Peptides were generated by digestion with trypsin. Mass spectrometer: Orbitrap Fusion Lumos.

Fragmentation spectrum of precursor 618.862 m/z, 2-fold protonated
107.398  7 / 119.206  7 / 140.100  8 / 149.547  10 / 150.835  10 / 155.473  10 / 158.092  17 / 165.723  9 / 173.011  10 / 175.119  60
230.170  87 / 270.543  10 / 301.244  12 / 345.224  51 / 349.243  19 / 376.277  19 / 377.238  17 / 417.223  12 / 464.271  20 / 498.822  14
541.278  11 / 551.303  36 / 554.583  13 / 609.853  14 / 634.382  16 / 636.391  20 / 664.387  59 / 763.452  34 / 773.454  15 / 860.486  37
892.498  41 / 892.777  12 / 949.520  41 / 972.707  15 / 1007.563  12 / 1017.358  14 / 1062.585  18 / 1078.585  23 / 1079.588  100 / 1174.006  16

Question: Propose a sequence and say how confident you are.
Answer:
#1 [+229.1629]-FSSIVEGLR | 0.99

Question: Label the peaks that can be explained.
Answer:
- 158.092: y1-17
- 175.119: y1
- 230.170: whole tag
- 345.224: y3
- 349.243: a1
- 377.238: b1
- 464.271: b2
- 551.303: b3
- 609.853: precursor-18^2
- 636.391: a4
- 664.387: b4
- 763.452: b5
- 773.454: y7
- 860.486: y8
- 892.498: b6
- 949.520: b7